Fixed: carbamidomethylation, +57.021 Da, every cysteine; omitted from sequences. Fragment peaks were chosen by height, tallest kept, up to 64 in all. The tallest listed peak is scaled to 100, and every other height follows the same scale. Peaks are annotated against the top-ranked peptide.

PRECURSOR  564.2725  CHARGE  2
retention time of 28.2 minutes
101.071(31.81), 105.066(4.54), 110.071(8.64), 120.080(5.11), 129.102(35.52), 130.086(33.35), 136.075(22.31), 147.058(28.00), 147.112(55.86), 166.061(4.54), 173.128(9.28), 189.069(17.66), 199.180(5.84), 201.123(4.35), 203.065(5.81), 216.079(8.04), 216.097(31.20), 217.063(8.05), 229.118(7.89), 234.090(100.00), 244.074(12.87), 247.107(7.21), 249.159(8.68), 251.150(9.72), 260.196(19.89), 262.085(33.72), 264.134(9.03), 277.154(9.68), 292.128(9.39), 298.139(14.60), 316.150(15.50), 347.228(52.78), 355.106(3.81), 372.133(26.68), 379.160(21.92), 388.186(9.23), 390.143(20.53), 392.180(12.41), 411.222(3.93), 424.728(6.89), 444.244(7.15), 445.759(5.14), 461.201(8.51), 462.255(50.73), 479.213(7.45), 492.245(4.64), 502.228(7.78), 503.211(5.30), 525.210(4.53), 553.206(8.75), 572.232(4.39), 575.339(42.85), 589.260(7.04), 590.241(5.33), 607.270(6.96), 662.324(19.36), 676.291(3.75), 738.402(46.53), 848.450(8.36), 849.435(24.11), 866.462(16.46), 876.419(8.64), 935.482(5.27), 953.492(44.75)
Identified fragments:
mz,ion
147.112,y1
260.196,y2
347.228,y3
462.255,y4
575.339,y5
738.402,y6
866.462,y7
953.492,y8
262.085,b2
390.143,b3
553.206,b4
129.102,y1-18
130.086,y1-17
444.244,y4-18
848.450,y7-18
849.435,y7-17
424.728,y7-18^2
935.482,y8-18
244.074,b2-18
372.133,b3-18
147.058,a1
234.090,a2
525.210,a4
173.128,int SL-28
201.123,int SL
203.065,int DS
216.097,int SQ
229.118,int LD
249.159,int YL-28
264.134,int QY-28
277.154,int YL
292.128,int QY
298.139,int LDS-18
316.150,int LDS
379.160,int SQY
392.180,int YLD
479.213,int YLDS
492.245,int SQYL
101.071,immonium Q
136.075,immonium Y
Ranking:
1) (+43.01)-MSQYLDSLK	99%
Molecular formula: C48H78N12O17S
Calculated mass: 1126.5329 Da
Cleavages seen: 8 of 8
Protein: NADH-cytochrome b5 reductase 1 (CYB5R1, Q9UHQ9)
Observed mass: 1126.530 Da
Residues whose order the peaks leave open: none

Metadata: Origin (species): Homo sapiens. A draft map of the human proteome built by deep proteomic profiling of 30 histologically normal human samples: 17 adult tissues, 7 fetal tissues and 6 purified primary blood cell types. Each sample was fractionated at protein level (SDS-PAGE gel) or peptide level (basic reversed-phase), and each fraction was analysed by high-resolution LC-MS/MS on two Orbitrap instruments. Conditions of this sample: clinical group: histologically normal; time: fetal; material: placenta; extract: SDS-PAGE gel protein fractionation; method: gel fractionation, LTQ Orbitrap Velos; fraction: 18. Protease: trypsin. MS/MS fragmentation: HCD.